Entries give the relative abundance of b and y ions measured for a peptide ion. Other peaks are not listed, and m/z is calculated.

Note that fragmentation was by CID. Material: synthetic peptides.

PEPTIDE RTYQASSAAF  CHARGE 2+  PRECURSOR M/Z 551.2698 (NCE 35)
[166.086,6] [y1+]  [237.123,10] [y2+]  [308.160,1] [y3+]  [395.193,3] [y4+]  [421.219,1] [b3+]
[433.212,22] [b8++]  [468.730,100] [b9++]  [482.225,3] [y5+]  [620.315,5] [b5+]  [707.347,5] [b6+]
[794.379,4] [b7+]  [865.416,22] [b8+]  [936.453,26] [b9+]

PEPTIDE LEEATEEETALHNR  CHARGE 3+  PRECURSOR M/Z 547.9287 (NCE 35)
[243.134,15] [b2+]  [289.162,1] [y2+]  [356.198,1] [y6++]  [372.177,2] [b3+]  [426.221,2] [y3+]
[443.214,2] [b4+]  [485.241,2] [y8++]  [539.305,2] [y4+]  [600.286,9] [y10++]  [635.805,15] [y11++]
[700.326,100] [y12++]  [711.390,1] [y6+]  [764.847,24] [y13++]

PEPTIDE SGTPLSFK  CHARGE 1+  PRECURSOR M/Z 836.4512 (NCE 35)
[294.181,6] [y2+]  [343.161,2] [b4+]  [381.213,22] [y3+]  [456.245,4] [b5+]  [494.297,3] [y4+]
[543.277,5] [b6+]  [591.350,100] [y5+]  [690.346,10] [b7+]  [692.398,9] [y6+]  [749.419,2] [y7+]

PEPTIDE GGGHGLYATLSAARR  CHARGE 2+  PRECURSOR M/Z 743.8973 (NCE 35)
[309.131,21] [b4+]  [331.220,6] [y2+]  [357.172,2] [b8++]  [366.152,28] [b5+]  [387.733,5] [y7++]
[402.257,11] [y3+]  [464.238,1] [b10++]  [473.294,7] [y4+]  [479.236,69] [b6+]  [504.783,8] [y9++]
[507.754,4] [b11++]  [543.272,25] [b12++]  [560.326,15] [y5+]  [561.325,11] [y10++]  [589.836,41] [y11++]
[642.299,56] [b7+]  [656.841,48] [b14++]  [658.365,45] [y12++]  [673.410,16] [y6+]  [686.876,38] [y13++]
[713.337,65] [b8+]  [715.387,18] [y14++]  [774.458,15] [y7+]  [814.384,19] [b9+]  [845.495,24] [y8+]
[927.468,25] [b10+]  [1008.559,27] [y9+]  [1014.500,13] [b11+]  [1085.537,31] [b12+]  [1121.643,7] [y10+]
[1156.575,13] [b13+]  [1178.664,13] [y11+]  [1312.676,100] [b14+]

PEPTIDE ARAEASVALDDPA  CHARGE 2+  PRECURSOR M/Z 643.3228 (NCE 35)
[187.108,18] [y2+]  [228.146,1] [b2+]  [299.183,2] [b3+]  [302.135,15] [y3+]  [378.704,2] [b8++]
[417.162,10] [y4+]  [428.225,4] [b4+]  [435.246,4] [b9++]  [492.759,2] [b10++]  [499.262,7] [b5+]
[530.246,26] [y5+]  [550.273,12] [b11++]  [586.294,11] [b6+]  [598.799,30] [b12++]  [601.283,35] [y6+]
[607.804,7] [y12++]  [685.363,55] [b7+]  [700.351,6] [y7+]  [756.400,41] [b8+]  [787.383,4] [y8+]
[858.420,2] [y9+]  [869.484,48] [b9+]  [984.511,32] [b10+]  [1058.500,2] [y11+]  [1099.538,100] [b11+]

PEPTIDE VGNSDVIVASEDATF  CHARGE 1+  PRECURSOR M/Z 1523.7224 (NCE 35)
[473.199,3] [b5+]  [572.267,6] [b6+]  [669.273,6] [y6+]  [685.352,19] [b7+]  [740.310,13] [y7+]
[784.420,39] [b8+]  [839.378,29] [y8+]  [855.457,53] [b9+]  [942.489,11] [b10+]  [952.462,17] [y9+]
[1051.531,7] [y10+]  [1071.532,20] [b11+]  [1186.559,59] [b12+]  [1257.596,80] [b13+]  [1358.643,100] [b14+]
[1367.633,3] [y13+]

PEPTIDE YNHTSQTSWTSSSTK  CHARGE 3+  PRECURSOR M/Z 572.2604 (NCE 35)
[305.656,2] [y6++]  [335.193,4] [y3+]  [366.159,4] [b6++]  [398.695,24] [y7++]  [415.172,2] [b3+]
[416.683,10] [b7++]  [422.225,10] [y4+]  [442.211,24] [y8++]  [460.199,29] [b8++]  [492.735,8] [y9++]
[509.257,41] [y5+]  [516.220,2] [b4+]  [553.239,37] [b9++]  [556.765,2] [y10++]  [603.252,2] [b5+]
[603.762,12] [b10++]  [610.304,100] [y6+]  [647.278,4] [b11++]  [690.794,4] [b12++]  [731.311,10] [b6+]
[776.355,4] [y14++]  [784.834,37] [b14++]  [796.384,88] [y7+]  [832.358,10] [b7+]  [883.416,20] [y8+]
[919.390,18] [b8+]  [984.463,6] [y9+]